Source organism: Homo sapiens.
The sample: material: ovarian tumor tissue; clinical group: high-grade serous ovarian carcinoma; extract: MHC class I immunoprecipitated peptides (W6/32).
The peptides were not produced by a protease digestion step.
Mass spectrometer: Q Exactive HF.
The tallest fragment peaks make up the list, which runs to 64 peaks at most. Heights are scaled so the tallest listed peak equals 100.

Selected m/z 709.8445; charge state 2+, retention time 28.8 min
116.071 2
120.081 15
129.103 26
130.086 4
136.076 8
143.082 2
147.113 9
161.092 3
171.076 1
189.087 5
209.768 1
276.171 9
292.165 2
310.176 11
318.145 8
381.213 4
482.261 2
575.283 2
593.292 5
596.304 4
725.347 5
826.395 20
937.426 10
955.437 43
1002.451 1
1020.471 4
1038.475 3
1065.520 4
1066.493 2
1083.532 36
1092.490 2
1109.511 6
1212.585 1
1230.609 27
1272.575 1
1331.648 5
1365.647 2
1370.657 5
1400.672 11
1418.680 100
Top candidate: STFKETENTAYK
P(correct): 99%
Close rivals: none close
Modifications: none
Elemental formula: C62H95N15O23
Precursor error: +1.4 ppm
Bonds covered: 11 of 11
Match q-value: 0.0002
Protein match: WD repeat-containing protein 44 (WDR44, Q5JSH3)
Order not shown by the fragments: none
Peak annotations:
147.11,y1
310.18,y2
381.21,y3
482.26,y4
596.30,y5
725.35,y6
826.40,y7
955.44,y8
1083.53,y9
1230.61,y10
1331.65,y11
189.09,b2
593.29,b5
937.43,b8
1038.48,b9
1109.51,b10
1272.58,b11
129.10,y1-H2O
130.09,y1-NH3
292.17,y2-H2O
1065.52,y9-H2O
1212.59,y10-H2O
171.08,b2-H2O
318.15,b3-H2O
575.28,b5-H2O
1020.47,b9-H2O
1092.49,b10-NH3
161.09,a2
1418.68,precursor
276.17,int(FK)
120.08,F immonium
136.08,Y immonium